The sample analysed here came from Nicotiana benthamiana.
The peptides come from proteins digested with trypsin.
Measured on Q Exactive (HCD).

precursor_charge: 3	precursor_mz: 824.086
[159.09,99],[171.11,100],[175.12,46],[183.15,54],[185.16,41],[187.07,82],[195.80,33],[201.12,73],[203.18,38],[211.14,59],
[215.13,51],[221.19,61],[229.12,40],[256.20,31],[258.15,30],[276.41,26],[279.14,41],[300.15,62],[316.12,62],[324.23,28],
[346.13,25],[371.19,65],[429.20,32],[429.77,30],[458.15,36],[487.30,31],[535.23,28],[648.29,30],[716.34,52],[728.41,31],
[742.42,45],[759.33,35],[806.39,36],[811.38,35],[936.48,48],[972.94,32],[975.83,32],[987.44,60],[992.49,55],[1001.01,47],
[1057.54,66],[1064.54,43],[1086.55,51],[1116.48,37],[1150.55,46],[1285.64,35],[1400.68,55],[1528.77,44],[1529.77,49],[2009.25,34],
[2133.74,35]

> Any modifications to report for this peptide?
No, none.

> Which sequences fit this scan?
1. GLEAVETEIKDLDWESTFFLK, probability 0.99

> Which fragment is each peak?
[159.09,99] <Imm-W>,[171.11,100] <b2>,[175.12,46] <?>,[183.15,54] <?>,[185.16,41] <?>,[187.07,82] <?>,[195.80,33] <?>,[201.12,73] <?>,[203.18,38] <?>,[211.14,59] <?>,
[215.13,51] <?>,[221.19,61] <?>,[229.12,40] <?>,[256.20,31] <?>,[258.15,30] <?>,[276.41,26] <?>,[279.14,41] <?>,[300.15,62] <b3>,[316.12,62] <?>,[324.23,28] <?>,
[346.13,25] <?>,[371.19,65] <b4>,[429.20,32] <int(EAVE)>,[429.77,30] <?>,[458.15,36] <?>,[487.30,31] <?>,[535.23,28] <?>,[648.29,30] <?>,[716.34,52] <?>,[728.41,31] <?>,
[742.42,45] <y6>,[759.33,35] <?>,[806.39,36] <?>,[811.38,35] <b8-H2O>,[936.48,48] <y15 2+>,[972.94,32] <?>,[975.83,32] <?>,[987.44,60] <?>,[992.49,55] <y16-NH3 2+>,[1001.01,47] <y16 2+>,
[1057.54,66] <y8>,[1064.54,43] <?>,[1086.55,51] <?>,[1116.48,37] <?>,[1150.55,46] <?>,[1285.64,35] <y10>,[1400.68,55] <y11>,[1528.77,44] <y12>,[1529.77,49] <y12 13C>,[2009.25,34] <?>,
[2133.74,35] <?>